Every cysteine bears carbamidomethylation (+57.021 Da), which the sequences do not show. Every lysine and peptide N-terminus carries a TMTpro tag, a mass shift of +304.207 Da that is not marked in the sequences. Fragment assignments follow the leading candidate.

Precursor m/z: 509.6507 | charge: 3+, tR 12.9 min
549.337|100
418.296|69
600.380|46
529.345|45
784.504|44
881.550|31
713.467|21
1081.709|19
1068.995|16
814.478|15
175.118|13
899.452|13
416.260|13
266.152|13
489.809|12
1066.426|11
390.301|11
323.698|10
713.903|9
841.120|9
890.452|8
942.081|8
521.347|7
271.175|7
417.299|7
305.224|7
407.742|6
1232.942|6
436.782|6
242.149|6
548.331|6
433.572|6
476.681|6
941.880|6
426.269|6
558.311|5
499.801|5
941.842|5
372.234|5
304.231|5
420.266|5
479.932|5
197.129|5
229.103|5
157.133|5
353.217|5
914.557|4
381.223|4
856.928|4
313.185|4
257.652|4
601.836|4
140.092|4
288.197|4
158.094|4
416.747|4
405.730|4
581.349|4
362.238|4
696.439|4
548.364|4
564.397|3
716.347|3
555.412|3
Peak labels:
b2	549.337
b1	418.296
y5	600.380
y4	529.345
y7	784.504
y8	881.550
y6	713.467
b5	814.478
y1	175.118
y3	416.260
y9(2+)	489.809
a1	390.301
a2	521.347
y2-17	271.175
internal LQ	242.149
internal LALQ	426.269
internal PALA	353.217
internal ALQ	313.185
y1-17	158.094
y6-17	696.439
Call: IMPPALALQLR (99%)
Modifications: only the fixed ones
Chemical formula: C64[13C]7H124N16[15N]2O16S
Calculated mass: 1525.9339 Da
Error: -2.4 ppm
Bonds covered: 9 of 10
Protein's organism: Homo sapiens
Order not fixed by the main ion series: Q9-L10

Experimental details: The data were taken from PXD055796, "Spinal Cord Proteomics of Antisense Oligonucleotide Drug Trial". Material from Homo sapiens was analysed. Experimental condition: run type: fraction series; material: spinal cord tissue; extract: high-pH reversed-phase peptide fraction; fraction: 43. Proteins were cut into peptides with trypsin. Instrument used: Orbitrap Astral. Fragmentation used: HCD.